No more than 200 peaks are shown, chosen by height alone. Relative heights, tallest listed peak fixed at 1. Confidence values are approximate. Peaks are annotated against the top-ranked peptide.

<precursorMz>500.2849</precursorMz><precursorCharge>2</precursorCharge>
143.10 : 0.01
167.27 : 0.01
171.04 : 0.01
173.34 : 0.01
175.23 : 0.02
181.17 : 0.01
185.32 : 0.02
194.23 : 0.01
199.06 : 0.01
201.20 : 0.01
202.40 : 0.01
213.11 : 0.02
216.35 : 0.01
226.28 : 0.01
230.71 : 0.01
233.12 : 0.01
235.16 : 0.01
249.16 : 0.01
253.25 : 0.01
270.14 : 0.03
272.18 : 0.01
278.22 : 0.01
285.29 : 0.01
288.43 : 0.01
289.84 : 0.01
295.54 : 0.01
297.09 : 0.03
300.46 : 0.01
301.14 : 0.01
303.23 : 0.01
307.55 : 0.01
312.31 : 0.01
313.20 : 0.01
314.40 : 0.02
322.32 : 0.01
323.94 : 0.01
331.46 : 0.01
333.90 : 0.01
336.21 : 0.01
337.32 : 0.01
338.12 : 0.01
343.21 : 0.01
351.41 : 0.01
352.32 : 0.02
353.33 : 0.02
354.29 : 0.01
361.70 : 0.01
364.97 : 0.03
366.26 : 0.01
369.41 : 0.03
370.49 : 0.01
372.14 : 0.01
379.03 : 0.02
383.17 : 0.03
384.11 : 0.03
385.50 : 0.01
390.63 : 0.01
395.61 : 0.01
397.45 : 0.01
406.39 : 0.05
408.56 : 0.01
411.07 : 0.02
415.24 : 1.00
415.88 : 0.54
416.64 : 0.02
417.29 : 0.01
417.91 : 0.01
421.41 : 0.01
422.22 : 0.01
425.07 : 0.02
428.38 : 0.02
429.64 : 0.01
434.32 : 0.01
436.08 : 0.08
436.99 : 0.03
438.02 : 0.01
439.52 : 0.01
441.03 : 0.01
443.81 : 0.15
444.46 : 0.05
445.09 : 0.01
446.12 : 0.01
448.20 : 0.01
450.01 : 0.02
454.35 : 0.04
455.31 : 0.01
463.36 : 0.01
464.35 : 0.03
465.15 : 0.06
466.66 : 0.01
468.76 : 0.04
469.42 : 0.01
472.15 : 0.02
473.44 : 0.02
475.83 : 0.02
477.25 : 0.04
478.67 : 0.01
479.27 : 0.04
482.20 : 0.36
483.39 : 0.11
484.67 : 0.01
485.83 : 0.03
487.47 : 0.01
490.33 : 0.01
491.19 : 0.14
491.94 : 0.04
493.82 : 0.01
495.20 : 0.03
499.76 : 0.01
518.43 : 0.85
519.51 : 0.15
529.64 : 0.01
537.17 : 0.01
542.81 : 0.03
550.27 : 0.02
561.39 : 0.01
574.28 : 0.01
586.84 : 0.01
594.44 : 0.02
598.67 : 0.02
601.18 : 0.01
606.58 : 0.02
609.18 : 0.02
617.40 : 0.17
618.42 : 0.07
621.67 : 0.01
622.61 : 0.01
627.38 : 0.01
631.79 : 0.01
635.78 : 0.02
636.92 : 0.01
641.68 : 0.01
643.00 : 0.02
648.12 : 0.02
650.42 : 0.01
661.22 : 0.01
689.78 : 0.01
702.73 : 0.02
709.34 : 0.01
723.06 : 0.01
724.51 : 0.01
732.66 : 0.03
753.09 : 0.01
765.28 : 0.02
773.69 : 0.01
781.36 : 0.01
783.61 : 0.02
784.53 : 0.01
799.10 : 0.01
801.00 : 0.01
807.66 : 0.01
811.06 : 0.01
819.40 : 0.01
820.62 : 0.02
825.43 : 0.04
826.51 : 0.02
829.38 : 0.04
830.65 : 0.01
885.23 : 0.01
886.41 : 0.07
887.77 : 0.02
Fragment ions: 383.17 (b4); 415.24 (y7^2+); 443.81 (y8^2+); 464.35 (b5-H2O); 482.20 (b5); 483.39 (b5 M+1); 491.19 (precursor-H2O^2+); 518.43 (y4); 519.51 (y4 M+1); 617.40 (y5); 618.42 (y5 M+1); 825.43 (b8); 826.51 (b8 M+1); 829.38 (y7); 886.41 (y8)
Hits:
  LGPDVPVFR (confident, 99%)
Modifications: none; Calculated mass: 998.5549 Da; Explained intensity: 55%; Backbone bonds with an ion: 5 of 8; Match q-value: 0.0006

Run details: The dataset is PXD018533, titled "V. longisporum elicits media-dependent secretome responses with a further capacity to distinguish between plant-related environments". Biological source: Verticillium longisporum. Sample details: strain: Vl43; material: culture supernatant (exoproteome); medium: simulated xylem medium; time: 4 days in test medium after 4 days pre-culture. Proteolysis was carried out with trypsin. Spectra were acquired by CID fragmentation; the instrument was LTQ Orbitrap Velos. Low-resolution MS/MS; allow 0.5 m/z on fragment masses.